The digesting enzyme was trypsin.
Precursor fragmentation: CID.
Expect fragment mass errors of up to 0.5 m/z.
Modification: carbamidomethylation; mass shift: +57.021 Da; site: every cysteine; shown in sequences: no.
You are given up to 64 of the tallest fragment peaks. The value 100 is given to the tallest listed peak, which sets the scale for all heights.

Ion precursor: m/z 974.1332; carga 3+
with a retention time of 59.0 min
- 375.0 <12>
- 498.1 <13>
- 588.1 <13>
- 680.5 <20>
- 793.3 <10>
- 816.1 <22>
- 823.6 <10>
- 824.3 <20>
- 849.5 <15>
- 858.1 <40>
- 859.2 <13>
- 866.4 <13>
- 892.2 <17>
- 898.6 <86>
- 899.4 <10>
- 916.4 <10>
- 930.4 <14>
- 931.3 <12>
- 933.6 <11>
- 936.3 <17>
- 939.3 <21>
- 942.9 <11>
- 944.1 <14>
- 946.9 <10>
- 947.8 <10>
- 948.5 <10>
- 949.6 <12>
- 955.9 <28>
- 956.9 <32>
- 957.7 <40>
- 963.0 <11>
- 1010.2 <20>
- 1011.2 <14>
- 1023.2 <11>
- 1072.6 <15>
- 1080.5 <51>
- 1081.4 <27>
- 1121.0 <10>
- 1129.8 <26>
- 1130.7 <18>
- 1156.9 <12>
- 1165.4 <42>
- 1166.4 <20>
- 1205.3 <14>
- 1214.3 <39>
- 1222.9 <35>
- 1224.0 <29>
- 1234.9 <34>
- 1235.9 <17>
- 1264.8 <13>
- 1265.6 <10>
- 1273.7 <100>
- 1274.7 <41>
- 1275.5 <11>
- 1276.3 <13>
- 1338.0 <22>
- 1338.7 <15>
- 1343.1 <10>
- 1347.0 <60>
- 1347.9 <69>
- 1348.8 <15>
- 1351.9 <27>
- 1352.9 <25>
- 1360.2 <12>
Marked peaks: {"866.4": "y7", "680.5": "y12^2", "858.1": "y15^2 +KNI", "1080.5": "y19^2", "1165.4": "y21^2 +AV", "1222.9": "y22^2 +D", "1273.7": "y23^2 +T", "1347.0": "y24^2 +F", "898.6": "y24^3", "375.0": "b3 +NLF", "955.9": "b17^2", "946.9": "b17-H2O^2", "948.5": "a9", "936.3": "y25^3 or y8-NH3"}
Possible peptides:
- NLFTDAVNTDDKNIGYEGSYDKLEAK (confident, 99%)
Mods: none
Formula: C127H194N32O47
Monoisotopic mass: 2919.3774 Da
Intensity explained: 36%
Precursor neutral mass: 2919.378 Da
Order taken from the database: N1-L2, A6-V7, N8-D11, K12-I14, G15-E17, G18-S19, Y20-K26